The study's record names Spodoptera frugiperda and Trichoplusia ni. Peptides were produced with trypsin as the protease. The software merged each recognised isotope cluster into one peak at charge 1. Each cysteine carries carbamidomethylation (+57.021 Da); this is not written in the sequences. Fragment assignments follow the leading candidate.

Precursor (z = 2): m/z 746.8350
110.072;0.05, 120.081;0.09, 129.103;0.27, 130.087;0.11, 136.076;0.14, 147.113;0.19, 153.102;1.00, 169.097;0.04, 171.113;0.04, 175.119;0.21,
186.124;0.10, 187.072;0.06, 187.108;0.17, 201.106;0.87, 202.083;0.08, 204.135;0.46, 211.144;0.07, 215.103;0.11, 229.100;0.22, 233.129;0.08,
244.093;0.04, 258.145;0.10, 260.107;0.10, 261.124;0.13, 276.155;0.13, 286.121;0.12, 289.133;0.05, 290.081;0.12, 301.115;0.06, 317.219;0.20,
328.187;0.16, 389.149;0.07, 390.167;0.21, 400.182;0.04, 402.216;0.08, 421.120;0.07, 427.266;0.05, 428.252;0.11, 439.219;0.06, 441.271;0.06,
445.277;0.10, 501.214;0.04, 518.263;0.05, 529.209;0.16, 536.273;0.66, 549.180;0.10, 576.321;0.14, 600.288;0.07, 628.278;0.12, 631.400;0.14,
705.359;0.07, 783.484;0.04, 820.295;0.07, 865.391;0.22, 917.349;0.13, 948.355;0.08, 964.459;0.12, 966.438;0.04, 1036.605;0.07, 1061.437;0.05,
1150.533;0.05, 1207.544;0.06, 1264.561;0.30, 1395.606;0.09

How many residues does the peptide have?
The peptide is 14 residues long.

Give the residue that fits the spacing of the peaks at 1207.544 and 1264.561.
Difference 57.017, in line with glycine (G) (residue mass 57.021).

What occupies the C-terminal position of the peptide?
That is lysine (K).

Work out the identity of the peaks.
y1 at 147.113; y2 at 204.135; y3 at 317.219; y4 at 445.277; y5 at 576.321; y6 at 705.359; y7 at 865.391; y8 at 964.459; y10 at 1150.533; y11 at 1207.544; y12 at 1264.561; y13 at 1395.606; b2 at 229.100; b3 at 286.121; b6 at 529.209; b7 at 628.278; b9 at 917.349; y1-H2O at 129.103; y1-NH3 at 130.087; y2-H2O at 186.124; y2-NH3 at 187.108; y4-H2O at 427.266; y4-NH3 at 428.252; a2 at 201.106; a6 at 501.214; internal IG at 171.113; internal GE at 187.072; internal GGE at 244.093; internal VC at 260.107; internal CE at 290.081; internal GGGE at 301.115; internal EVC at 389.149; internal CEM at 421.120; internal CEMQ at 549.180

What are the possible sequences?
PMGGGEVCEMQIGK (0.99)